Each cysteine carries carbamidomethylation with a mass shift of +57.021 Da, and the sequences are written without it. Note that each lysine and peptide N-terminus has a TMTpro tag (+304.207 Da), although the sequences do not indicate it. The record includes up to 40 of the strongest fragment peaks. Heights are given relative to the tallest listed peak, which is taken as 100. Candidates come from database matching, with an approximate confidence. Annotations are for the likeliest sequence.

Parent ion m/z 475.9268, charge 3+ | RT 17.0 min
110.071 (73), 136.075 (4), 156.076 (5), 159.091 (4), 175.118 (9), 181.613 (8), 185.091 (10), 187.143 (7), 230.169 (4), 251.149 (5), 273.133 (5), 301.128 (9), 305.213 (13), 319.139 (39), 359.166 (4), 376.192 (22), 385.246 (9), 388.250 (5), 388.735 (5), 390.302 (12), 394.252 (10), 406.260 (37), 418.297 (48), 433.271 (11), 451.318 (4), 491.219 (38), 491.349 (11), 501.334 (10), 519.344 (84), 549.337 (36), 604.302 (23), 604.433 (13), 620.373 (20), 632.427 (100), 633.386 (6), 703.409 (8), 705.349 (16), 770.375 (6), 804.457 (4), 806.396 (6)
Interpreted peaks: {"y_1": 175.118, "y_3": 376.192, "y_4": 491.219, "y_5": 604.302, "y_6": 705.349, "y_7": 806.396, "b_1": 418.297, "b_2": 549.337, "b_3": 620.373, "y_3-17": 359.166, "b_4-18": 703.409, "b_5-18": 804.457, "a_1": 390.302, "cleaved tag": 305.213}
Suggested sequence: IMATTIDNSR (very strong)
PTMs: only the fixed ones | Chemical formula: C53[13C]7H105N15[15N]2O20S | Protein match: Keratin, type I cytoskeletal 15 (KRT15, P19012) | Species: Homo sapiens | Measured neutral mass: 1424.759 Da | Order taken from the database: N8-S9

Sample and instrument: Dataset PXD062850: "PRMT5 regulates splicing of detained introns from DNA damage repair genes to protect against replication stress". The sample was obtained from Homo sapiens. Conditions of this sample: material: Merkel cell carcinoma cells. Digestion enzyme: trypsin. How were the spectra acquired? On Orbitrap Eclipse, using HCD.